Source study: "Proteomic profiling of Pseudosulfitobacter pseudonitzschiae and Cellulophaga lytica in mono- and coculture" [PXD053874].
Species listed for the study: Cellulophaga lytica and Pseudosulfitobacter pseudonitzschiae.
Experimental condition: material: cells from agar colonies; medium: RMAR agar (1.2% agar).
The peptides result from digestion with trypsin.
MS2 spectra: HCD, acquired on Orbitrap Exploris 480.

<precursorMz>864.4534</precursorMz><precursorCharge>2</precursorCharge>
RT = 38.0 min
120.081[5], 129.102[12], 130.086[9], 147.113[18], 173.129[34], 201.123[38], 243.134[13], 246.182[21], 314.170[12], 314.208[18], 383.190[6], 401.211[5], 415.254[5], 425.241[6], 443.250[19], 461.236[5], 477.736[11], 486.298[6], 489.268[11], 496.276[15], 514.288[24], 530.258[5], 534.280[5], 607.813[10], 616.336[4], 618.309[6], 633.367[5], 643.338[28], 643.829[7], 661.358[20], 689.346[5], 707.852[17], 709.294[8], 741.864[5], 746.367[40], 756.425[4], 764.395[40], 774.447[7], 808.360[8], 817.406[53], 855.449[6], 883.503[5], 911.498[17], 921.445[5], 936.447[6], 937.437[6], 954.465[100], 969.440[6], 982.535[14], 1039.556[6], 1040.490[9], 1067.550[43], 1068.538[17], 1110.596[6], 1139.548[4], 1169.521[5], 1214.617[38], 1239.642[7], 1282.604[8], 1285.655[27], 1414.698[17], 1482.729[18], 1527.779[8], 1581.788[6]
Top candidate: SILEAFIHAGAENEVK
Confidence in the match: 99%
Modifications: none | Molecular formula: C77H122N20O25 | Monoisotopic mass: 1726.8890 Da | Error: +1.9 ppm | Intensity explained: 85% | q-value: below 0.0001 | Precursor neutral mass: 1726.892 Da | Order taken from the database: S1-I2, N13-E14
Peaks accounted for:
120.081[5] [immonium F], 129.102[12] [y1-H2O], 130.086[9] [y1-NH3], 147.113[18] [y1], 173.129[34] [a2], 201.123[38] [b2], 243.134[13] [int(LE)], 246.182[21] [y2], 314.170[12] [int(LEA)], 314.208[18] [b3], 383.190[6] [none], 401.211[5] [none], 415.254[5] [a4], 425.241[6] [b4-H2O], 443.250[19] [b4], 461.236[5] [none], 477.736[11] [y9++], 486.298[6] [none], 489.268[11] [y4], 496.276[15] [b5-H2O], 514.288[24] [b5], 530.258[5] [none], 534.280[5] [y10++], 607.813[10] [y11++], 616.336[4] [none], 618.309[6] [y5], 633.367[5] [none], 643.338[28] [none], 643.829[7] [none], 661.358[20] [b6], 689.346[5] [y6], 707.852[17] [y13++], 709.294[8] [none], 741.864[5] [b14++], 746.367[40] [y7], 756.425[4] [b7-H2O], 764.395[40] [y14++], 774.447[7] [b7], 808.360[8] [none], 817.406[53] [y8], 855.449[6] [precursor-H2O++], 883.503[5] [a8], 911.498[17] [b8], 921.445[5] [none], 936.447[6] [y9-H2O], 937.437[6] [y9-NH3], 954.465[100] [y9], 969.440[6] [none], 982.535[14] [b9], 1039.556[6] [b10], 1040.490[9] [none], 1067.550[43] [y10], 1068.538[17] [none], 1110.596[6] [b11], 1139.548[4] [none], 1169.521[5] [none], 1214.617[38] [y11], 1239.642[7] [b12], 1282.604[8] [none], 1285.655[27] [y12], 1414.698[17] [y13], 1482.729[18] [b14], 1527.779[8] [y14], 1581.788[6] [b15]